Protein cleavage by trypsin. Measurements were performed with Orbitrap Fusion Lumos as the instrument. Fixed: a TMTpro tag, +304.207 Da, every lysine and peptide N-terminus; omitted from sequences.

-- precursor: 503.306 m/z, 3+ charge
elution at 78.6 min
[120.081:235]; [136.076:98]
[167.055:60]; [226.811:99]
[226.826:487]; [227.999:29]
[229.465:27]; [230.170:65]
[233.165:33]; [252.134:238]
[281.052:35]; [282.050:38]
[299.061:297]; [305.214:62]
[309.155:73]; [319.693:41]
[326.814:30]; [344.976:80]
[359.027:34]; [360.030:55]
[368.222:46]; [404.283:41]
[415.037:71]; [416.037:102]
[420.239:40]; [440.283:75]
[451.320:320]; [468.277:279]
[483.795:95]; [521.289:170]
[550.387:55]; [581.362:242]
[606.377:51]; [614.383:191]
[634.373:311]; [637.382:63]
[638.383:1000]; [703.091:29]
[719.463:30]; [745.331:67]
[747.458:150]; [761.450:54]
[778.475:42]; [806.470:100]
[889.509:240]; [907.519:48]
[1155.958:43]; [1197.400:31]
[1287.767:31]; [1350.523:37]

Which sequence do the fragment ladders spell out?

Precursor: m/z 503.306; charge: 3+; neutral mass: 1506.896 Da.

y ions read from the C-terminal end; the starting point is water plus a proton (19.018):
y1 451.320: +432.302 = K(+304.21)
y2 614.383: +163.063 = Y
y3 761.450: +147.067 = F
Subtract the last y ion from the whole peptide (MH+): 746.45 = a gap that this step does not resolve

The b series is read from the N-terminus and starts from a proton (1.007):
b1 420.239: +419.232 = D with the terminal +304.21
b2 521.289: +101.050 = T
b3 634.373: +113.084 = L/I
b4 747.458: +113.085 = L/I
Last b ion to MH+ minus water: 742.43 = a gap that this step does not resolve

Peptide match DTLLFYK; calc. mass 1506.894 Da. The steps do not tell L from I, so the letters chosen there are not shown by the ladders.

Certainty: 99%
Matched peaks: 451.320 is y1 | 614.383 is y2 | 761.450 is y3 | 420.239 is b1 | 521.289 is b2 | 634.373 is b3 | 747.458 is b4 | 606.377 is a3 | 719.463 is a4 | 120.081 is immonium F | 136.076 is immonium Y | 305.214 is whole tag